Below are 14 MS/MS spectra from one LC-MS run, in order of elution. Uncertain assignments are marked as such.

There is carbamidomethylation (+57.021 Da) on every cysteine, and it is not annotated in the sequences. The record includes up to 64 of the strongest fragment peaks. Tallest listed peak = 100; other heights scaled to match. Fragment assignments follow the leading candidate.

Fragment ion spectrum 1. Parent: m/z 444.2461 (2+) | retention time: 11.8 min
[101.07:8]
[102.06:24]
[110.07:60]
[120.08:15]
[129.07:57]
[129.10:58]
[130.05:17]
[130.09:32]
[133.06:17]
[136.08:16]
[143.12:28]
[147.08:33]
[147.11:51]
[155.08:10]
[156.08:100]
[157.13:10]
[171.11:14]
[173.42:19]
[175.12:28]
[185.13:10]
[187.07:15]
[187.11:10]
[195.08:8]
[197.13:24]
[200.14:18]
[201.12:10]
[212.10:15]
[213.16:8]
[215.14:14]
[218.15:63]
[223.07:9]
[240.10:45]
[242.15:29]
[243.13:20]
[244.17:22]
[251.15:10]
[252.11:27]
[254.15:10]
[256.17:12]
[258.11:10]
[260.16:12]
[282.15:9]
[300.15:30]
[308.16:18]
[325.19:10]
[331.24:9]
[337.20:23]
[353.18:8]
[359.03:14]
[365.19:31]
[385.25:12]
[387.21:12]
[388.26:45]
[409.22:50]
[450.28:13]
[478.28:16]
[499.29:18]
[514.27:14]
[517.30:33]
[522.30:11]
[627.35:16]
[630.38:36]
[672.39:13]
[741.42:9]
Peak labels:
Imm-Q 101.07
a1 102.06
y1-H2O 129.10
y1-NH3 130.09
y1 147.11
y2-H2O 200.14
y2-NH3 201.12
y2 218.15
b2-H2O 240.10
int. GIA 242.15
b2 258.11
int. LEG-H2O 282.15
int. LEG 300.15
y3 331.24
b3-H2O 353.18
y4 388.26
y5-H2O 499.29
y5 517.30
y6 630.38
y7-NH3 741.42
Call: EQLEGIAK (high, 98%)

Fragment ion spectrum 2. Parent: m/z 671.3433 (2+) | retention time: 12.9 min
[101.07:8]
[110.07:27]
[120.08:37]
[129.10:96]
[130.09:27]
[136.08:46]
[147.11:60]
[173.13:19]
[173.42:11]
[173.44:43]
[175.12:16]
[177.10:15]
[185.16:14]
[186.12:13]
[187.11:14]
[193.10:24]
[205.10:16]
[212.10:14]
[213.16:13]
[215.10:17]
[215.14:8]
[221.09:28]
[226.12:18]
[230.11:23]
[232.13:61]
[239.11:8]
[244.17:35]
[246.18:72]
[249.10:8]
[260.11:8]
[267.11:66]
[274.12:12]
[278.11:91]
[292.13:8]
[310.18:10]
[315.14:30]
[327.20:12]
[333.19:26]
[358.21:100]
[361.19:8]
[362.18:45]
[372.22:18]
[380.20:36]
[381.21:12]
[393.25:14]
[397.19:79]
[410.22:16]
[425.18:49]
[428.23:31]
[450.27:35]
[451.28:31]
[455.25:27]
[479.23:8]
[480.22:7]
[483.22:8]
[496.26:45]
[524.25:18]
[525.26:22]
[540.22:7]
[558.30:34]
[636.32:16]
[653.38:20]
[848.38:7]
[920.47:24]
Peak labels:
y1-H2O 129.10
y1-NH3 130.09
Imm-Y 136.08
y1 147.11
y2 310.18
b4 372.22
y3 381.21
b8 848.38
Call: KTAAEDTMLAYK (very low, 30%) / KTAAEDTMIAYK (very low, 30%)
I/L variants: identical fragment masses.

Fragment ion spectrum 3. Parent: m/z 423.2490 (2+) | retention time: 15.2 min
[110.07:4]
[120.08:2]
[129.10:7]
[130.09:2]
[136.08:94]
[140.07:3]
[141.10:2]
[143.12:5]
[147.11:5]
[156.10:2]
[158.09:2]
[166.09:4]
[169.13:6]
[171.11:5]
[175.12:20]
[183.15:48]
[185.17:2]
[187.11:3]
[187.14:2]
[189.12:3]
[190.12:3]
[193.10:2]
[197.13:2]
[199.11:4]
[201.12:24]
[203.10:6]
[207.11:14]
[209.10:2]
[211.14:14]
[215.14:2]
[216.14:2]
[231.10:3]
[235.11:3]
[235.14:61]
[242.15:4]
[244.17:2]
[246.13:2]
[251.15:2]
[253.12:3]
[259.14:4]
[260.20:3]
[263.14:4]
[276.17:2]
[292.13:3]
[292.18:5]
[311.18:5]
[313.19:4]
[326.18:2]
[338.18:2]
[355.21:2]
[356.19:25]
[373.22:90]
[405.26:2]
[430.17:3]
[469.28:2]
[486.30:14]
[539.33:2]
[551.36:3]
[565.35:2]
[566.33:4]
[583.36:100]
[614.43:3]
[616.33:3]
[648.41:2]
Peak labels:
Imm-Y 136.08
y1-NH3 158.09
int. VP-CO 169.13
int. PT-CO 171.11
y1 175.12
int. PL-CO 183.15
int. VP 197.13
int. PT 199.11
int. PL 211.14
a2 235.14
y2-NH3 259.14
b2 263.14
y2 276.17
y5(2+) 292.18
y3-H2O 355.21
y3-NH3 356.19
y3 373.22
y4-NH3 469.28
y4 486.30
y5-H2O 565.35
y5-NH3 566.33
y5 583.36
Call: YVPLPTR (fairly high, 90%)

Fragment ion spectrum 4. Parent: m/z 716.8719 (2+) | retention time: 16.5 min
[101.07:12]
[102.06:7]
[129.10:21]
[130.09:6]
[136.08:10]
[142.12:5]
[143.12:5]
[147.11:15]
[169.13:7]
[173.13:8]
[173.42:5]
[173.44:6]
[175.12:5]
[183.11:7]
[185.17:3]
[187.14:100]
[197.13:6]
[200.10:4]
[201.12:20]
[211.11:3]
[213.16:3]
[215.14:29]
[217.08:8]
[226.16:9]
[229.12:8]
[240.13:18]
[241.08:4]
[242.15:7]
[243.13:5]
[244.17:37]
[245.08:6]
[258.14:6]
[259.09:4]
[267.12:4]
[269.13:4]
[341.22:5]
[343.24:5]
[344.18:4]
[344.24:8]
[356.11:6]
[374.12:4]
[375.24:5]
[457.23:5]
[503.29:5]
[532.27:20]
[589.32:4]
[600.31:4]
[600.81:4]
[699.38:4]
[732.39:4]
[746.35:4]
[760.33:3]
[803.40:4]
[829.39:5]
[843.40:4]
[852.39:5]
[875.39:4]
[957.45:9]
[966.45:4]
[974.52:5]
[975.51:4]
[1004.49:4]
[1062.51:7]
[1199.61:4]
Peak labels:
Imm-Q 101.07
y1-H2O 129.10
y1-NH3 130.09
y1 147.11
b3-H2O 240.13
b3 258.14
y5 532.27
y7 732.39
y10 1062.51
Call: ASVLSDQSLPNSSK (medium, 65%)

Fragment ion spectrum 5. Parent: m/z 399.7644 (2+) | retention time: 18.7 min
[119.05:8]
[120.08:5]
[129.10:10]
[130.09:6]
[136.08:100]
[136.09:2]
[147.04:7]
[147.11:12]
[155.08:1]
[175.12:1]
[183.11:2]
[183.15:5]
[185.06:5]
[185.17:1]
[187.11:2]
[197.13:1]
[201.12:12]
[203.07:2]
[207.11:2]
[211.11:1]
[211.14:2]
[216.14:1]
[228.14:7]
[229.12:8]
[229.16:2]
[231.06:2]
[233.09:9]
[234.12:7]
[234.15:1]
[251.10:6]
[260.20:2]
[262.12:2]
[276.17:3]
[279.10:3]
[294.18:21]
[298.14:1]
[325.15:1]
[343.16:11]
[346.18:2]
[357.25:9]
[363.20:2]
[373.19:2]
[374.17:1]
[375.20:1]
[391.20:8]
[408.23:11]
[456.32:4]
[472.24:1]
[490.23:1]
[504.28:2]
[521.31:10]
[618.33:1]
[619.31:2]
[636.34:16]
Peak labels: no assignments
Call: no reliable match

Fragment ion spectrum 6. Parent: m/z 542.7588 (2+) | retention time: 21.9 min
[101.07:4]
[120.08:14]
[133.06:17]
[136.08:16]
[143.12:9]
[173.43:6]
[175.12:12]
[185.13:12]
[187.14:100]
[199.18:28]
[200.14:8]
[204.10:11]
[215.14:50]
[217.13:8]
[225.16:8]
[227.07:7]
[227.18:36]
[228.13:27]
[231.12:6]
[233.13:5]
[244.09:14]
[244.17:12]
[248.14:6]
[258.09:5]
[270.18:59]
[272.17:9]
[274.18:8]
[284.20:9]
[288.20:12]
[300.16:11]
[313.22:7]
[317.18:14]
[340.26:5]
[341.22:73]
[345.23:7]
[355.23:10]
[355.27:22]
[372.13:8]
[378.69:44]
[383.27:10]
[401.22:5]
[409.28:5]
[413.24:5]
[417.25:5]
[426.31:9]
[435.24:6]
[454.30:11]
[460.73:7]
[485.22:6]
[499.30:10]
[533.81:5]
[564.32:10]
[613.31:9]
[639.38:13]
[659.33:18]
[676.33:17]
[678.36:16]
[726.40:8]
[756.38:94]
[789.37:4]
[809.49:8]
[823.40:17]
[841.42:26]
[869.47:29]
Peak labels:
Imm-Q 101.07
Imm-F 120.08
Imm-Y 136.08
y1 175.12
b2-NH3 227.07
b2 244.09
y2 288.20
y3 417.25
y4 564.32
y5 678.36
y6 841.42
Call: DQYNFEIR (fairly high, 90%)
Probably co-isolated: QFGIGGALPPK [z=2] - y2 244.17, y3 341.22, y4 454.30, y7 639.38, y9 809.49

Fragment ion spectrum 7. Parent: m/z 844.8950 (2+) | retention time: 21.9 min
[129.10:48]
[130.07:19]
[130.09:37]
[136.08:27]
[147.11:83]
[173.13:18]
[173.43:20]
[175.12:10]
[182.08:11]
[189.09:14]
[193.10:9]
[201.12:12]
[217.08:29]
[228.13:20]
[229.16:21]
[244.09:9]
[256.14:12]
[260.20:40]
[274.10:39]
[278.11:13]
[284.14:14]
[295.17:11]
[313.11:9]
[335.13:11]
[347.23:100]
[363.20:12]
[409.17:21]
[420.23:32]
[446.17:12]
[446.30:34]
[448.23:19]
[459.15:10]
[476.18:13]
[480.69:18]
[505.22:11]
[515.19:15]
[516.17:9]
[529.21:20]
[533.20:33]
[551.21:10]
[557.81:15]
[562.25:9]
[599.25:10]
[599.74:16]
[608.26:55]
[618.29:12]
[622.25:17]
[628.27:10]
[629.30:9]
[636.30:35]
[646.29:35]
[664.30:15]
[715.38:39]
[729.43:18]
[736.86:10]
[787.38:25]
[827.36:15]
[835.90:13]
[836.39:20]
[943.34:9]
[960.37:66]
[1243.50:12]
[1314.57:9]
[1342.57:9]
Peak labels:
y1-H2O 129.10
y1-NH3 130.09
y1 147.11
int. SL-CO 173.13
a2 189.09
int. SL 201.12
b2 217.08
int. NE 244.09
int. PW-CO 256.14
y2 260.20
int. PW 284.14
b3-H2O 313.11
y3 347.23
y4 446.30
b8(2+) 480.69
b9(2+) 529.21
y9(2+) 557.81
b10(2+) 622.25
y6 729.43
y12(2+) 736.86
y13(2+) 787.38
p-H2O(2+) 835.90
p-NH3(2+) 836.39
b8-NH3 943.34
b8 960.37
b10 1243.50
a11 1314.57
b11 1342.57
Call: DTNEDDRNPWVSLK (fairly high, 90%)

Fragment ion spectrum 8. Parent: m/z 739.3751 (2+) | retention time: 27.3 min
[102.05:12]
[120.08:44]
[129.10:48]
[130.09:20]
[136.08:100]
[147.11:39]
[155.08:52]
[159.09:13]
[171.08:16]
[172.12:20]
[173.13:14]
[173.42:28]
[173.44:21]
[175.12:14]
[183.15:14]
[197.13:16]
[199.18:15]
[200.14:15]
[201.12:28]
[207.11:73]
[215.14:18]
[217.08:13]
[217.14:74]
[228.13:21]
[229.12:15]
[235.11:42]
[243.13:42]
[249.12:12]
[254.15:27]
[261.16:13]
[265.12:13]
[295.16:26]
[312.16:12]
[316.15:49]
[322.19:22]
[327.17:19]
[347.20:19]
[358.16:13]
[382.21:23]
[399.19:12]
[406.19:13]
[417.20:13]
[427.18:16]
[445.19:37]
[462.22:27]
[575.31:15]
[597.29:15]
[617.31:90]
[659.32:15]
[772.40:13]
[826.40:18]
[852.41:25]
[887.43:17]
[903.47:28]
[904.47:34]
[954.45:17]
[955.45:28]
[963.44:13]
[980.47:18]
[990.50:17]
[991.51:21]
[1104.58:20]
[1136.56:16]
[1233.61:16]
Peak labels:
Imm-E 102.05
y1-H2O 129.10
y1-NH3 130.09
Imm-Y 136.08
y1 147.11
a2 217.14
int. PGV 254.15
y3 347.20
int. PGVQ 382.21
y4-NH3 445.19
y4 462.22
y5 575.31
y11(2+) 617.31
int. PGVQNY 659.32
y7 852.41
y8-NH3 963.44
y8 980.47
y10 1136.56
y11 1233.61
Call: MIPGVQNYIDAEK (high, 98%)

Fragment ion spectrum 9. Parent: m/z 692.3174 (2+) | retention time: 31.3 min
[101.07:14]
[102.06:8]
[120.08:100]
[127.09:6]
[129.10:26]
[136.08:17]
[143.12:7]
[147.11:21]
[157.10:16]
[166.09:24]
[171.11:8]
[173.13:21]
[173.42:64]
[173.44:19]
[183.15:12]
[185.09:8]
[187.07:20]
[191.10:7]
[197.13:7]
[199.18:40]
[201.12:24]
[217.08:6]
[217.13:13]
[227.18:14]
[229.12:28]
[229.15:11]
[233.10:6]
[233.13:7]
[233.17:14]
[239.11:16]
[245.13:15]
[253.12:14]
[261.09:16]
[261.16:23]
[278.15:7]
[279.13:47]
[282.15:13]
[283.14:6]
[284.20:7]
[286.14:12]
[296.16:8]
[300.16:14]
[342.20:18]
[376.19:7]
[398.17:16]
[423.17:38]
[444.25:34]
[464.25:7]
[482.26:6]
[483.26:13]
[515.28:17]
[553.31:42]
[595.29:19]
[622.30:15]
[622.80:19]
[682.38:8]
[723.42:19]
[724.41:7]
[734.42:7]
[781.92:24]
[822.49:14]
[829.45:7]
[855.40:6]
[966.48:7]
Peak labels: no assignments
Call: unassigned

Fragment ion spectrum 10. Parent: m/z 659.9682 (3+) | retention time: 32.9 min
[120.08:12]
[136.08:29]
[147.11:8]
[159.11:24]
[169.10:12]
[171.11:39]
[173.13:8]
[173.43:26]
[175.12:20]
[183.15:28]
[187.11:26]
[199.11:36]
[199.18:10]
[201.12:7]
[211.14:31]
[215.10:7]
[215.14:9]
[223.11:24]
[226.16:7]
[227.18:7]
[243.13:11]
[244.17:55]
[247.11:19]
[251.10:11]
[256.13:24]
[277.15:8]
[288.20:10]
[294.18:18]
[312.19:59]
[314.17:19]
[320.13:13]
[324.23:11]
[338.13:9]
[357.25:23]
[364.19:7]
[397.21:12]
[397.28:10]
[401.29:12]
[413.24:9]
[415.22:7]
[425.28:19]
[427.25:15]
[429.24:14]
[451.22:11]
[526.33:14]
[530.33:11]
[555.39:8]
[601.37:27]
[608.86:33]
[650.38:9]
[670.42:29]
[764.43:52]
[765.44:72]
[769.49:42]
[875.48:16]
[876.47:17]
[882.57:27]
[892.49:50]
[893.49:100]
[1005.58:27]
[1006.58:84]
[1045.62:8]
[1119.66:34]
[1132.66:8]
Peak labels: no assignments
Call: none found
Some peaks fit a peptide that may have been co-isolated: TPLLQYAEIIR [z=2] - y1 175.12, b2 199.11, y2 288.20, b3 312.19, y3 401.29, b4 425.28, y4 530.33, y5 601.37, y6 764.43, y7 892.49, y8 1005.58

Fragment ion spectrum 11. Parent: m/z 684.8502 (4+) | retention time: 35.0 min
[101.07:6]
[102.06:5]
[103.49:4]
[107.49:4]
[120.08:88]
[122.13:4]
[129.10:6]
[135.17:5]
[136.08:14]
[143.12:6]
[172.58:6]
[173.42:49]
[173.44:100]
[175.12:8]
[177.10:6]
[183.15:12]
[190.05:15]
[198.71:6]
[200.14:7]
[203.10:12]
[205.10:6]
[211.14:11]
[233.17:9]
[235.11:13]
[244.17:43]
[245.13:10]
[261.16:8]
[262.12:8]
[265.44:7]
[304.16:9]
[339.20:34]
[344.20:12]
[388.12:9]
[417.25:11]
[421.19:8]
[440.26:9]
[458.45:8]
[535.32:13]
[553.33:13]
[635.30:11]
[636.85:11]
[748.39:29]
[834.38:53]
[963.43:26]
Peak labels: no assignments
Call: unidentified

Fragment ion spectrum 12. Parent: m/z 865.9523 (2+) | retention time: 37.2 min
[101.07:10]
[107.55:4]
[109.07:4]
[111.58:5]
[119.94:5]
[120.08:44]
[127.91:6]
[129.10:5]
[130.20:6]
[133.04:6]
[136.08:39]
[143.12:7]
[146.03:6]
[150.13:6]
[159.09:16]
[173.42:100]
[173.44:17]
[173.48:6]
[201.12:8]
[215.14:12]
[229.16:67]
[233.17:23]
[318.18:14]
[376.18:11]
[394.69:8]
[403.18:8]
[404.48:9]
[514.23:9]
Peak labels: no assignments
Call: no reliable match

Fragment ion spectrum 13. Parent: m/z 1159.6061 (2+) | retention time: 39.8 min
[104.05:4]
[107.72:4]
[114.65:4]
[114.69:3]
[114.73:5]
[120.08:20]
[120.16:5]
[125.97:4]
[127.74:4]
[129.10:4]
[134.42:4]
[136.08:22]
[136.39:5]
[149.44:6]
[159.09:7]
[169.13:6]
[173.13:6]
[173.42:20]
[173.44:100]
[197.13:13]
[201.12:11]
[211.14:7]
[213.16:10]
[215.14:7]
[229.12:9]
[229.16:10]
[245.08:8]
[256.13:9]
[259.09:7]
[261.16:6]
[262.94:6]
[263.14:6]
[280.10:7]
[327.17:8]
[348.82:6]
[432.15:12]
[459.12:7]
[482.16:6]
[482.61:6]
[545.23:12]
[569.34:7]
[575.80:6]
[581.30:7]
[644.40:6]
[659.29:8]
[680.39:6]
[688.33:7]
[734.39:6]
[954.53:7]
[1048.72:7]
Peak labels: no assignments
Call: no reliable match

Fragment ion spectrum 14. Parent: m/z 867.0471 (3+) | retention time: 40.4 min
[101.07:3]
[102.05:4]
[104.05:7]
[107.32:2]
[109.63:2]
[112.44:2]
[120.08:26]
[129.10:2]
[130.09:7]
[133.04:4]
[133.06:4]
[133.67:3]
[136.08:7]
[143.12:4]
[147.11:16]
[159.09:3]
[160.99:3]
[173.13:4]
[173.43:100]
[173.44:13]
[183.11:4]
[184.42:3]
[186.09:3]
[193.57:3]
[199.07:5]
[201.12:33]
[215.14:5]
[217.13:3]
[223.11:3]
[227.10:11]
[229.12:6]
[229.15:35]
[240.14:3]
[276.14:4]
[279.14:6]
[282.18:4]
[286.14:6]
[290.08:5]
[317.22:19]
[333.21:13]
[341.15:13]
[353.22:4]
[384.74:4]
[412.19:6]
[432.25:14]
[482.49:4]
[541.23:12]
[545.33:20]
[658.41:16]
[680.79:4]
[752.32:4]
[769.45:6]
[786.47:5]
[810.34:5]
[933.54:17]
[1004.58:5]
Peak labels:
Imm-Q 101.07
Imm-E 102.05
Imm-M 104.05
Imm-F 120.08
y1-H2O 129.10
y1-NH3 130.09
Imm-C(cam) 133.04
y1 147.11
a2 201.12
b2 229.12
int. LDG 286.14
y3 317.22
int. PEN 341.15
int. PENA 412.19
y4 432.25
int. PENAE 541.23
y5 545.33
y6 658.41
b7-NH3 752.32
y7-NH3 769.45
y7 786.47
y8 933.54
y9 1004.58
Call: DLPENAECMMDCEAFQILDGIK (fairly high, 90%)

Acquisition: The biological material was derived from Arabidopsis thaliana. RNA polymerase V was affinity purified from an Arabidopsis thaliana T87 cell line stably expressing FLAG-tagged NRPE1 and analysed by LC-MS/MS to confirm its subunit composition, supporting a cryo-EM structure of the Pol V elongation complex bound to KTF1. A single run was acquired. enzyme=trypsin. For these measurements the instrument was Q Exactive and fragmentation was done by HCD.